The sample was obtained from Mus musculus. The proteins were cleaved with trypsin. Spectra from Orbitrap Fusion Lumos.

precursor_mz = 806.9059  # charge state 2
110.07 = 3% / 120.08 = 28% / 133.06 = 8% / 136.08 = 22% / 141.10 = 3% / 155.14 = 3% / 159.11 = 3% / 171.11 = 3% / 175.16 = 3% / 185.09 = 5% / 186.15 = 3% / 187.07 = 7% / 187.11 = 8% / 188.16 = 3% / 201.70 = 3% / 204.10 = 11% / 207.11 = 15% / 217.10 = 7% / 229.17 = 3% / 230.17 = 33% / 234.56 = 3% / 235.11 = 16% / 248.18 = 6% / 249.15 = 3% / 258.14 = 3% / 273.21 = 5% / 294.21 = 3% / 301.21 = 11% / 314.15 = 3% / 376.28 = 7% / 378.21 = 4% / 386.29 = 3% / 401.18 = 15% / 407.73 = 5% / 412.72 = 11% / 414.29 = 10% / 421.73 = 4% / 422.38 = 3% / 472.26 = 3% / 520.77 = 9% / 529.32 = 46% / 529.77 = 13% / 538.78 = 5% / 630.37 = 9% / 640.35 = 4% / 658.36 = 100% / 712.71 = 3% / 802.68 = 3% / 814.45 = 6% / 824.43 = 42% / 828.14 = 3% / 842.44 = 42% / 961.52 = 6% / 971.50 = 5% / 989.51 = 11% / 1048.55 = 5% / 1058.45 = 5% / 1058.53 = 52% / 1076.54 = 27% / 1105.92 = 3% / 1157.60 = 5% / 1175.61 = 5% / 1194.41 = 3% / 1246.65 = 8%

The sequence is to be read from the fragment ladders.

A precursor at m/z 806.9059 with charge 2+ means a neutral mass of 1611.797 Da.

Beginning at a proton (1.007), read the b ions from the N-terminus:
b1 301.21: +300.20 = A with the terminal +229.16
b2 414.29: +113.08 = L/I
b3 529.32: +115.03 = D
b4 658.36: +129.04 = E
b6 842.44: +184.08 = a gap, perhaps P + S
b7 989.51: +147.07 = F
b8 1076.54: +87.03 = S
b9 1175.61: +99.07 = V
b10 1246.65: +71.04 = A
Spacing between the final b ion and MH+ minus water: 348.14 = a gap that this step does not resolve

Putting the steps together: (tmt)-ALDE{184.08}FSVA{348.14}. This is not a full sequence. L stands for leucine or isoleucine, which have the same mass.

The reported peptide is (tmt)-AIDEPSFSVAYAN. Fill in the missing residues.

184.08 = PS (calculated 184.085)
348.14 = YAN (calculated 348.143)
Peptide mass: 1611.798 Da (calculated).

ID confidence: 99%
What each peak is: b4 658.36, b8-18 1058.53, b3 529.32, b6 842.44, b6-18 824.43, whole tag 230.17, imm F 120.08, b8 1076.54, imm Y 136.08, int(SF) 235.11, int(SF-28) 207.11, b7 989.51, b1 301.21, y2 204.10, b2 414.29, a4 630.37, int(SV) 187.11, b10 1246.65, y1 133.06, int(SF-18) 217.10, y2-17 187.07, a7 961.52, a6 814.45, b9-18 1157.60, a1 273.21, b7-18 971.50, a8 1048.55, int(PS) 185.09, b9 1175.61, b4-18 640.35, int(SVA) 258.14, a2 386.29, int(VA) 171.11, int(SV-28) 159.11